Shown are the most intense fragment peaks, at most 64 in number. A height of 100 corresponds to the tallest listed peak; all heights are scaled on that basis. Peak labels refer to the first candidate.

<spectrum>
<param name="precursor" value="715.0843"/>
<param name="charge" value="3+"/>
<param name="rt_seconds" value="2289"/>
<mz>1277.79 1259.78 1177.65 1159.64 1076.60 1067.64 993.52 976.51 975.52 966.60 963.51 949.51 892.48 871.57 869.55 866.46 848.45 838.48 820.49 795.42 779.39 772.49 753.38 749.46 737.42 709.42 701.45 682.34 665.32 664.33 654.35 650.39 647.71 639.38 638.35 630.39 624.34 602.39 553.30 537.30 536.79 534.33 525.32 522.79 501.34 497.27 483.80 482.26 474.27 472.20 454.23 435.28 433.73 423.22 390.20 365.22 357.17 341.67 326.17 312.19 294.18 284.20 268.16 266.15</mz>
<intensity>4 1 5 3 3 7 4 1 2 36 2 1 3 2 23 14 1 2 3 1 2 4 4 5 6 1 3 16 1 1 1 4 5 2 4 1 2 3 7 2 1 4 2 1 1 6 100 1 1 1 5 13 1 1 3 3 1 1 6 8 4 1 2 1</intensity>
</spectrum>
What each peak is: [(501.34, "y5"), (602.39, "y6"), (701.45, "y7"), (772.49, "y8"), (869.55, "y9"), (435.28, "y9++"), (966.60, "y10"), (483.80, "y10++"), (1067.64, "y11"), (534.33, "y11++"), (1277.79, "y13"), (638.35, "b6"), (737.42, "b7"), (866.46, "b8"), (963.51, "b9"), (1076.60, "b10"), (1177.65, "b11"), (525.32, "y11-H2O++"), (1259.78, "y13-H2O"), (630.39, "y13-H2O++"), (848.45, "b8-H2O"), (1159.64, "b11-H2O"), (709.42, "a7"), (266.15, "int PPA"), (268.16, "int PAV"), (284.20, "int ALV"), (294.18, "int PLT-H2O"), (312.19, "int PLT"), (326.17, "int PLD"), (365.22, "int PPAV"), (454.23, "int PLDQ"), (553.30, "int PLDQV"), (682.34, "int PLDQVE")]
First choice: IAPLDQVEPLTPPAVTALVAK (near certain)
Molecular formula: C99H167N23O29 | Share of listed intensity explained: 81% | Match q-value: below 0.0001 | Protein: Serine/threonine protein kinase (MXAN_6570, Q1CY31) | Taxon: Myxococcus xanthus | Stretches of unproven order: I1-Q6, A17-K21

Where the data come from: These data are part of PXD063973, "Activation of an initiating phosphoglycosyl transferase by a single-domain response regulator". The sample was prepared from Myxococcus xanthus DK 1622. Cleavage enzyme: trypsin. MS instrument: Orbitrap Exploris 480 | fragmentation: HCD.